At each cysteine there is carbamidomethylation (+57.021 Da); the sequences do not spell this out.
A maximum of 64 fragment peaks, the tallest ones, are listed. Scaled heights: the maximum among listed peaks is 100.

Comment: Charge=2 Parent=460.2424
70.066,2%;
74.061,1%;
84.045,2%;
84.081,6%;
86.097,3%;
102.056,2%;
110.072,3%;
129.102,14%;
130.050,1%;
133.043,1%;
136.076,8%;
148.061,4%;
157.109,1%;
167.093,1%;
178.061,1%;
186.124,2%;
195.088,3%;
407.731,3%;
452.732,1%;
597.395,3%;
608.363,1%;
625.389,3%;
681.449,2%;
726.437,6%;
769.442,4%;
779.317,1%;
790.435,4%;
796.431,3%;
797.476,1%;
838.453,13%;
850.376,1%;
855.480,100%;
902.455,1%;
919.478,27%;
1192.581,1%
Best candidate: RAIQRM(+15.99)E (good)
Formula: C36H66N14O12S
Monoisotopic mass: 918.4705 Da
Error: -0.3 ppm
Explained intensity: 20%
Bond coverage: 2 of 6
Taxon: Homo sapiens
Observed mass: 918.470 Da
Order taken from the database: R1-R5
Peak labels: 148.061 y1; 625.389 b5; 130.050 y1-H2O; 608.363 b5-NH3; 597.395 a5; 919.478 parent; 84.045 immonium E-H2O; 86.097 immonium L/I; 102.056 immonium E

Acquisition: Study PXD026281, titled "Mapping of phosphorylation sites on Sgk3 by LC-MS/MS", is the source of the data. The origin of the sample is Homo sapiens. The digest was prepared with Glu-C. Mass spectrometer used: Q Exactive. Peaks come from MaxQuant's processed lists, in which most multiply charged fragments are given as 1+.